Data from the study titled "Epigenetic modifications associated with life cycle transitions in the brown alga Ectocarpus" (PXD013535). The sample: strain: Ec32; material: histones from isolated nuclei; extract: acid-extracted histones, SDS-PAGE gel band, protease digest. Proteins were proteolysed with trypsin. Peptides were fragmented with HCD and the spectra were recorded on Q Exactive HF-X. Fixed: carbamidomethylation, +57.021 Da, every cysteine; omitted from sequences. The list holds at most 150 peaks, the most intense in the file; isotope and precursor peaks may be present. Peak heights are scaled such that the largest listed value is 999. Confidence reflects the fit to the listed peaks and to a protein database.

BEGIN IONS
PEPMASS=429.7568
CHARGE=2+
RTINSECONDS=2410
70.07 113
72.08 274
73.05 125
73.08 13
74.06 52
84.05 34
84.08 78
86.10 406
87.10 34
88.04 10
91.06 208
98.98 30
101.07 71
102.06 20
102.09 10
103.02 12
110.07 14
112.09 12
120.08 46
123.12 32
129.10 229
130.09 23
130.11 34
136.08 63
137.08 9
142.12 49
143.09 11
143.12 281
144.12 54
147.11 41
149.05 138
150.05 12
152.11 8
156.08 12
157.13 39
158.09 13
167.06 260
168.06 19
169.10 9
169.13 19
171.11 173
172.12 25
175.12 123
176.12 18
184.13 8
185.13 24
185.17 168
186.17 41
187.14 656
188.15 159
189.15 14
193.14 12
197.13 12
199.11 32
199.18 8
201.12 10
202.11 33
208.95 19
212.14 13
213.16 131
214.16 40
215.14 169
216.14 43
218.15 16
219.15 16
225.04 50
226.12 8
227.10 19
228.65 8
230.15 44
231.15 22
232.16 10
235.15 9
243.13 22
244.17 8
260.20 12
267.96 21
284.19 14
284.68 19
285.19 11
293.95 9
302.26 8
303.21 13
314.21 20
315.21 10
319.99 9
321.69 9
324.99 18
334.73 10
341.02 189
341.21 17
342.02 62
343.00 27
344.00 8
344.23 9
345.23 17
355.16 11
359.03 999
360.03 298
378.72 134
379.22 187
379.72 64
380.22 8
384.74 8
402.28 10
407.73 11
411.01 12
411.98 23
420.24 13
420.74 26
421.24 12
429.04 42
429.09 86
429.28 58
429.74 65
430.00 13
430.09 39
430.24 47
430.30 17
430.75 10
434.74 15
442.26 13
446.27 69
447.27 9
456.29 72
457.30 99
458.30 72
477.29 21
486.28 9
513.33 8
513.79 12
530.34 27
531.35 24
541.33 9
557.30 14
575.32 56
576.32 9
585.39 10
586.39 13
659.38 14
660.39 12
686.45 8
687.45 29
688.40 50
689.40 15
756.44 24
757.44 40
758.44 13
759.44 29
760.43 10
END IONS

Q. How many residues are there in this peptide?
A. The peptide has 8 residues.

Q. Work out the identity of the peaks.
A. 175.12 (y1 +R) | 345.23 (y3 +GL) | 446.27 (y4 +T) | 575.32 (y5 +E) | 688.40 (y6 +L) | 759.44 (y7 +A) | 171.11 (b2 +VA) | 158.09 (y1-NH3) | 557.30 (y5-H2O) | 143.12 (a2) | 72.08 (immonium V) | 74.06 (immonium T) | 84.05 (immonium E-H2O) | 86.10 (immonium L/I) | 102.06 (immonium E) | 112.09 (immonium R-NH3) | 73.08 (immonium V isotope) | 87.10 (immonium L/I isotope) | 144.12 (a2 isotope) | 172.12 (b2 isotope) | 176.12 (y1 isotope) | 447.27 (y4 isotope) | 576.32 (y5 isotope) | 689.40 (y6 isotope)

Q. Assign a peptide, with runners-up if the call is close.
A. VALETGLR (very strong)
Looks chimeric with: TIVLTPEQVKR [z=3] - 215.14 (b2) | 303.21 (y2) | 314.21 (b3) | 402.28 (y3) | 530.34 (y4) | 659.38 (y5) | 756.44 (y6)